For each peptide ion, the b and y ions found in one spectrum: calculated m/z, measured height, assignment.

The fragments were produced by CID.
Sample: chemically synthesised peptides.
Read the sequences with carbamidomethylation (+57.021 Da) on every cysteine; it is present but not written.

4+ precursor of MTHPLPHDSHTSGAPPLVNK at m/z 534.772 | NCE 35
233.095  5% = b2
261.156  3% = y2
334.211  88% = y6++
360.224  5% = y3
370.154  13% = b3
385.178  2% = b10+++
407.705  7% = b7++
418.861  7% = b11+++
441.756  18% = y9++
447.872  15% = b12+++
465.219  5% = b8++
467.207  23% = b4
473.308  8% = y4
487.248  2% = y14+++
490.558  100% = b14+++
492.280  10% = y10++
508.735  3% = b9++
519.599  53% = y15+++
522.909  22% = b15+++
555.260  2% = b16+++
570.361  45% = y5
577.264  15% = b10++
580.291  5% = b5
589.644  40% = y17+++
604.325  7% = y12++
625.977  2% = b18+++
627.788  3% = b11++
635.331  42% = y18+++
661.839  10% = y13++
663.992  5% = b19+++
667.414  55% = y6
669.013  18% = y19+++
671.304  2% = b12++
699.815  12% = b13++
730.368  2% = y14++
735.333  70% = b14++
778.894  13% = y15++
783.860  2% = b15++
795.472  18% = y8
882.504  5% = y9
883.963  5% = y17++
888.928  8% = b17++
983.552  2% = y10

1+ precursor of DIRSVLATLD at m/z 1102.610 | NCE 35
684.404  2% = b6
755.441  2% = b7
856.489  5% = b8
874.499  3% = y8
969.573  20% = b9
987.583  100% = y9

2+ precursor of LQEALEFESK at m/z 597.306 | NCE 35
234.145  5% = y2
242.150  28% = b2
363.187  3% = y3
371.193  11% = b3
442.230  7% = b4
476.735  2% = y8++
510.256  16% = y4
540.764  11% = y9++
555.314  9% = b5
639.298  23% = y5
684.356  6% = b6
752.383  18% = y6
823.420  29% = y7
831.425  3% = b7
952.462  100% = y8
960.467  5% = b8
1047.499  2% = b9
1080.521  2% = y9

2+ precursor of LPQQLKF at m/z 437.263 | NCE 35
166.086  15% = y1
211.144  4% = b2
294.181  7% = y2
332.195  6% = y5++
339.203  2% = b3
354.724  7% = b6++
380.721  100% = y6++
407.265  3% = y3
467.261  5% = b4
535.324  4% = y4
580.345  21% = b5
663.382  13% = y5
708.440  20% = b6
760.435  14% = y6

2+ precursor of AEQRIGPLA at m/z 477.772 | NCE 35
201.087  14% = b2
203.139  2% = y2
300.192  33% = y3
313.703  4% = y6++
329.146  3% = b3
357.213  24% = y4
376.706  12% = b7++
377.732  17% = y7++
433.248  100% = b8++
442.253  7% = y8++
470.297  13% = y5
485.247  11% = b4
598.331  33% = b5
626.398  11% = y6
655.352  43% = b6
752.405  2% = b7
754.457  34% = y7

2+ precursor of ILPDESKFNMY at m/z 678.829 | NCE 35
227.175  2% = b2
565.745  100% = y9++
574.233  2% = y4
588.292  11% = b10++
622.287  1% = y10++
655.330  1% = b6
1044.536  2% = b9
1130.482  11% = y9
1175.577  3% = b10

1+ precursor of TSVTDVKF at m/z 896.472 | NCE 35
288.155  7% = b3
294.181  33% = y2
389.203  9% = b4
393.250  40% = y3
504.230  67% = b5
508.277  12% = y4
603.298  100% = b6
609.324  43% = y5
708.393  14% = y6
731.393  53% = b7
795.425  5% = y7

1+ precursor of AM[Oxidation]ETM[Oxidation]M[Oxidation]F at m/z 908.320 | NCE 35
313.122  16% = y2
348.122  7% = b3
449.170  9% = b4
460.157  63% = y3
561.205  61% = y4
596.205  48% = b5
690.247  33% = y5
743.241  100% = b6
837.283  4% = y6